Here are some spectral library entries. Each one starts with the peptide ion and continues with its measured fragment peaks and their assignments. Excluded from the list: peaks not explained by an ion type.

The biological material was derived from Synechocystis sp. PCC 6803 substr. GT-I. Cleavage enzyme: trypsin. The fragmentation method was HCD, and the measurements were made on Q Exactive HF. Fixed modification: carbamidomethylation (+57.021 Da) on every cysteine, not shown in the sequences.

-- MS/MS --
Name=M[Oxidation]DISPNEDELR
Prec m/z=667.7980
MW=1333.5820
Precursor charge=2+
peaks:
175.119;7 y1
185.092;2 internal SP
199.072;10 b2-64
201.124;3 internal IS
235.075;2 a2
245.059;2 b2-18
263.070;53 b2
288.203;9 y2
312.156;16 b3-64
348.158;10 a3
358.142;2 b3-18
376.154;56 b3
399.188;2 b4-64
417.246;6 y3
435.191;3 a4
436.710;9 y7^2+
445.175;7 b4-18
463.187;12 b4
480.222;2 y8^2+
532.272;7 y4
659.285;2 p-17^2+
661.315;2 y5
775.360;5 y6
872.410;86 y7
941.433;3 y8-18
959.443;100 y8
1072.527;22 y9
1187.557;7 y10
Est. probability: 99%

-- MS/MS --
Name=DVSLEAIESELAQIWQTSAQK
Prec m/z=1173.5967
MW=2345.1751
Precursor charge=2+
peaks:
173.129;8 internal SL-28
187.108;8 a2
201.123;12 internal SL
215.103;12 b2
243.134;8 internal LE
258.145;7 y2-17
275.171;9 y2
284.124;22 b3-18
302.135;18 b3
314.171;12 internal LEA
330.166;18 internal SLE
346.209;17 y3
397.208;18 b4-18
401.203;19 internal SLEA
415.218;10 b4
433.241;32 y4
534.288;43 y5
544.261;23 b5
587.303;7 a6
597.287;22 b6-18
615.298;63 b6
645.320;14 y6-17
662.347;39 y6
710.371;11 b7-18
728.383;31 b7
839.412;7 b8-18
848.426;100 y7
857.424;21 b8
926.447;10 b9-18
944.460;10 b9
961.511;45 y8
1055.488;15 b10-18
1072.545;16 y9-17
1073.507;10 b10
1089.569;49 y9
1160.607;68 y10
1186.587;12 b11
1257.621;8 b12
1273.691;44 y11
1402.736;23 y12
1489.765;54 y13
1600.798;11 y14-18
1601.796;14 y14-18 isotope
1618.808;68 y14
1731.893;28 y15
1802.930;21 y16
1931.970;8 y17
Est. probability: 99%